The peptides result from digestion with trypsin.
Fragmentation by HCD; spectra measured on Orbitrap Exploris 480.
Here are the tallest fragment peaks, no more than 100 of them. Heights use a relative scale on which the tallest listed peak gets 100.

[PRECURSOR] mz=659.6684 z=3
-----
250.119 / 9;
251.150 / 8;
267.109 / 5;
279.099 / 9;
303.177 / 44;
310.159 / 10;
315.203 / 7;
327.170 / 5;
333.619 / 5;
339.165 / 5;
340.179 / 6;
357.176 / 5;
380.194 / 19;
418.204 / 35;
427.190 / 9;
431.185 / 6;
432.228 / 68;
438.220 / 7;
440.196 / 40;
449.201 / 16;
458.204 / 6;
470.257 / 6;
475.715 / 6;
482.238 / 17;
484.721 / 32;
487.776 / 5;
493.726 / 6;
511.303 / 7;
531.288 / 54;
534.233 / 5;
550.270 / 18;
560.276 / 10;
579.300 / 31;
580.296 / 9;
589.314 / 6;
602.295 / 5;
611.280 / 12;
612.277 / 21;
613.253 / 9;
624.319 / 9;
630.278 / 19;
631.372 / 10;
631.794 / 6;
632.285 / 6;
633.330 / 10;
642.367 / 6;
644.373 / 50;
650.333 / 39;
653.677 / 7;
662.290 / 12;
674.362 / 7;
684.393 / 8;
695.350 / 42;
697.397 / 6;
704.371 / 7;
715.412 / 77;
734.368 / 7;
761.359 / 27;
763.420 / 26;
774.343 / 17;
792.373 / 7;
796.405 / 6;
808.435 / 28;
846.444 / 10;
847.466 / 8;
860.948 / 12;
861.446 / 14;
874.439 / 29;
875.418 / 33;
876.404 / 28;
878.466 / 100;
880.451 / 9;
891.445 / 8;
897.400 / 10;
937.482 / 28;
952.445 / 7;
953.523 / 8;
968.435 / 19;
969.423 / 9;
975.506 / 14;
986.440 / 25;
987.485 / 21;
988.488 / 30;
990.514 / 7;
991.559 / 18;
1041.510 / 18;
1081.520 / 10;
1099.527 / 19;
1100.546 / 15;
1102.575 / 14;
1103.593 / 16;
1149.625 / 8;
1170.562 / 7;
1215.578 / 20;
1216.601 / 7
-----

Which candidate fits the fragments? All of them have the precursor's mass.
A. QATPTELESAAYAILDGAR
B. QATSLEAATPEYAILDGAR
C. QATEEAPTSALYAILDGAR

Answer: C
Counting the matched b and y ions gives 7 for A, 7 for B and 12 for C.

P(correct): 99%
Identified fragments: 303.18 is y3 | 418.20 is y4 | 531.29 is y5 | 644.37 is y6 | 715.41 is y7 | 878.47 is y8 | 991.56 is y9 | 1149.63 is y11 | 674.36 is y13++ | 630.28 is b6 | 986.44 is b10 | 1099.53 is b11 | 697.40 is y7-H2O | 861.45 is y8-NH3 | 880.45 is y17-H2O++ | 613.25 is b6-NH3 | 897.40 is b9-H2O | 968.44 is b10-H2O | 969.42 is b10-NH3 | 1081.52 is b11-H2O | 357.18 is APTS internal | 470.26 is PTSAL internal
Looks chimeric with: IHEPFALEYDLAFPGMK/3 at m/z 660.00, with 251.15 is b2 | 380.19 is b3 | 432.23 is y4 | 579.30 is y5 | 650.33 is y6 | 695.35 is b6 | 763.42 is y7 | 808.44 is b7 | 937.48 is b8 | 1041.51 is y9 | 1100.55 is b9